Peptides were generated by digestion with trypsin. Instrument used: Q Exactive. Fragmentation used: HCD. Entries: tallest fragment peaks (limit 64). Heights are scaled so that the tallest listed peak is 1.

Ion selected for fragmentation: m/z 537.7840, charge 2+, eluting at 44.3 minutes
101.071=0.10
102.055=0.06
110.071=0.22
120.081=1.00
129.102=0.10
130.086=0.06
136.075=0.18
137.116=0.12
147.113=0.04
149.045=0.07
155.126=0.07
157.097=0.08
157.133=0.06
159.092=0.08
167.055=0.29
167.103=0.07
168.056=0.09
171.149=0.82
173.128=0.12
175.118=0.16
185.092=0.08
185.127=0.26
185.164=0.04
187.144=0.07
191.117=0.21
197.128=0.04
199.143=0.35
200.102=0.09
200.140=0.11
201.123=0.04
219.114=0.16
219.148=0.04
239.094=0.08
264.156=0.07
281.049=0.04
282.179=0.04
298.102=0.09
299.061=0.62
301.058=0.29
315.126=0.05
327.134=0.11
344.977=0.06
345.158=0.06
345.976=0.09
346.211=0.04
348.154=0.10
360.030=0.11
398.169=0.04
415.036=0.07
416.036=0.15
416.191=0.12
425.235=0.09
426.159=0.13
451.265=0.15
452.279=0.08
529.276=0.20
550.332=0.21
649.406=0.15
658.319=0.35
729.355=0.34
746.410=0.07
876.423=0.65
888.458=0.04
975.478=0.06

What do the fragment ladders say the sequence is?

Neutral mass 1073.553 Da (precursor m/z 537.7840, 2+).

Take water plus a proton (19.018) as the start and read the y series from the C-terminus:
y1 185.127: +166.109 = R(+10.01)
y2 345.158: +160.031 = C(+57.02)
y3 416.191: +71.033 = A
y4 529.276: +113.085 = L/I
y5 658.319: +129.043 = E
y6 729.355: +71.036 = A
y7 876.423: +147.068 = F
Difference between MH+ and the last y ion: 198.14 = maybe V + V

The b ions, taken from the N-terminus, build up from a proton (1.007):
b2 199.143: +198.136 = maybe V + V
b3 346.211: +147.068 = F

These steps get as far as {198.136}FAELAC[Carbamidomethyl]R[Label:13C(6)15N(4)], leaving the gaps open. Read L as L or I.

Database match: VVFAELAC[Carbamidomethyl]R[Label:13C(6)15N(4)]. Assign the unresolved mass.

198.136 Da is VV, whose residues add up to 198.137.
The peptide's calculated mass is 1073.557 Da.

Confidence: confident
Fragment assignments:
  120.081 F immonium
  171.149 a(2)
  876.423 y(7)
  658.319 y(5)
  199.143 b(2)
  729.355 y(6)
  185.127 y(1)
  191.117 FA-CO internal
  529.276 y(4)
  219.114 FA internal
  416.191 y(3)
  348.154 FAE internal
  102.055 E immonium
  345.158 y(2)
  346.211 b(3)